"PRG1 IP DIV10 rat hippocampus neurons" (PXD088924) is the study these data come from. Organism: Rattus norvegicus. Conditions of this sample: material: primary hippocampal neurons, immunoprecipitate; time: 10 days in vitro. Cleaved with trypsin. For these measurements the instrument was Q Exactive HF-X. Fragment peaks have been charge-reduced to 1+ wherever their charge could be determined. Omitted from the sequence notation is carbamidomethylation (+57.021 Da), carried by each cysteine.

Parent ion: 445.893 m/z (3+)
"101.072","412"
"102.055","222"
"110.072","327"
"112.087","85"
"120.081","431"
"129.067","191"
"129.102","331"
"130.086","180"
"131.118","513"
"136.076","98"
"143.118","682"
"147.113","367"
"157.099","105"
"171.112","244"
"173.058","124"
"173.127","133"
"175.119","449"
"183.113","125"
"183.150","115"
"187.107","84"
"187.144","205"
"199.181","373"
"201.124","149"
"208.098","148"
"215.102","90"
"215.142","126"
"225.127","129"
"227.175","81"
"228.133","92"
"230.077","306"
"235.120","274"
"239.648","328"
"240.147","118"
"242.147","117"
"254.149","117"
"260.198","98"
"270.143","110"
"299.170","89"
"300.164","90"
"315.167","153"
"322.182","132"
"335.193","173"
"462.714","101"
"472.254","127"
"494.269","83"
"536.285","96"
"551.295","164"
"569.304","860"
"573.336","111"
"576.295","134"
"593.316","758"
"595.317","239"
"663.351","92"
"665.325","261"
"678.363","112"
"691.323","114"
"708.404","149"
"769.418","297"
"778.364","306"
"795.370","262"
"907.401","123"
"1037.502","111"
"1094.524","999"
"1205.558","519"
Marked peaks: 175.119: y1, 322.182: y2, 239.648: y3^2, 593.316: y4, 795.370: y6, 462.714: y7^2, 1037.502: y8, 1094.524: y9, 242.147: b2, 299.170: b3, 576.295: y4-NH3, 691.323: y5-NH3, 907.401: y7-NH3, 1205.558: y10-NH3, 225.127: b2-NH3, 101.072: imm Q, 102.055: imm E, 112.087: imm R-NH3, 120.081: imm F
Suggested sequence: LQGLESDDRFR (confidence 99%)
Mods: none | Chemical formula: C56H90N18O20 | Backbone bonds with an ion: 8 of 10 | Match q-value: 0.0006 | Protein: Peroxiredoxin-4 (Prdx4, Q9Z0V5) | Location: 37-47 | Organism: Rattus norvegicus | Residues whose order the peaks leave open: L1-Q2, S6-D7